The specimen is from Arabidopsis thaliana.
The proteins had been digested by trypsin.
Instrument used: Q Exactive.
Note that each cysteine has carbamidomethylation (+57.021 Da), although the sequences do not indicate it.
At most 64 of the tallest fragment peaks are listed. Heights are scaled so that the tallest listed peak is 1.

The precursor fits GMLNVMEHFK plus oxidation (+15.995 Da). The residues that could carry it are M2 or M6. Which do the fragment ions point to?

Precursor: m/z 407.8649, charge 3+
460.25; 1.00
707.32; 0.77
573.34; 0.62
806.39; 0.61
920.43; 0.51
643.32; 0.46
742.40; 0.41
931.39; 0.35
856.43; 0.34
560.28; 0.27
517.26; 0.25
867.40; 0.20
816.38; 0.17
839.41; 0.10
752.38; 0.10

The site is M6: GMLNVM(+15.99)EHFK. M6 fits y5 at 707.32, y6 at 806.39 and y7 at 920.43; the alternative, M2, fails to.

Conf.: very strong
What each peak is: 560.28 [y4]; 707.32 [y5]; 806.39 [y6]; 920.43 [y7]; 517.26 [y8(2+)]; 643.32 [y5-CH4SO]; 856.43 [y7-CH4SO]